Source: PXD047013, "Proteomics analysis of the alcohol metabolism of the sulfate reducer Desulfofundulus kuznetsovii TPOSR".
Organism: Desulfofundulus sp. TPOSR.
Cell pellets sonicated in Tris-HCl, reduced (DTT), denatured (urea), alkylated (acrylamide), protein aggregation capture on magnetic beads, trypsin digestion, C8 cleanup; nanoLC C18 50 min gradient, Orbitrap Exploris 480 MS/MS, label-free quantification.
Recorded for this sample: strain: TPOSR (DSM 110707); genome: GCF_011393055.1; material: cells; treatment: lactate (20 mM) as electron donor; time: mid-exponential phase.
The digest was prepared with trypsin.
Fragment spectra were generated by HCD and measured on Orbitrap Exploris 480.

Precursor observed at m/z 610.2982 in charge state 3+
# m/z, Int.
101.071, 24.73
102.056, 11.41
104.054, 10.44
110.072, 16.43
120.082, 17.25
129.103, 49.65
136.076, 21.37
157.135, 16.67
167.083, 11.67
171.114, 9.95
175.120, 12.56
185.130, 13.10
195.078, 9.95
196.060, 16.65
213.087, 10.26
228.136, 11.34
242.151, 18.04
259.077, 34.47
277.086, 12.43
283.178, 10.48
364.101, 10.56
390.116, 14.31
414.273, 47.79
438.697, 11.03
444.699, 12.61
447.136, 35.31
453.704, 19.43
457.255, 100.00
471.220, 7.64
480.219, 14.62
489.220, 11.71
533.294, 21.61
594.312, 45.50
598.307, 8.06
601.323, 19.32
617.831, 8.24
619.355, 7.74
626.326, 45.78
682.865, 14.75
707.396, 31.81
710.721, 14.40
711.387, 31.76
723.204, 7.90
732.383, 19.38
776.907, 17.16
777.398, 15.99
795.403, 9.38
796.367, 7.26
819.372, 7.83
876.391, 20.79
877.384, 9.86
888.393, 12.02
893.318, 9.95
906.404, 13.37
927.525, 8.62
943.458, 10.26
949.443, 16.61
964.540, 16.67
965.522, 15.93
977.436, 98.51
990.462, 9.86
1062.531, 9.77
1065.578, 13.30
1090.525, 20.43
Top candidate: EM[Oxidation]MGLGETGSILHPANR, 0.99
PTMs: oxidation on M2
Error: +6.6 ppm
Backbone bonds with an ion: 10 of 16
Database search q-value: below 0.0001
From protein: ATP synthase (SAMN02745219_02099, A0A1M6HU19)
Location: 76-92
Interpreted peaks:
y1: 175.120
y4: 457.255
y5: 594.312
y6: 707.396
y9: 964.540
y10: 1065.578
y10²⁺: 533.294
y12²⁺: 626.326
y13²⁺: 682.865
y14²⁺: 711.387
y15²⁺: 776.907
b2: 277.086
b2-CH4SO: 213.087
b2-H2O: 259.077
b3-H2O: 390.116
b4-H2O: 447.136
b16-NH3²⁺: 819.372
a1: 102.056
internal GLG: 228.136
Imm-M: 104.054
Imm-H: 110.072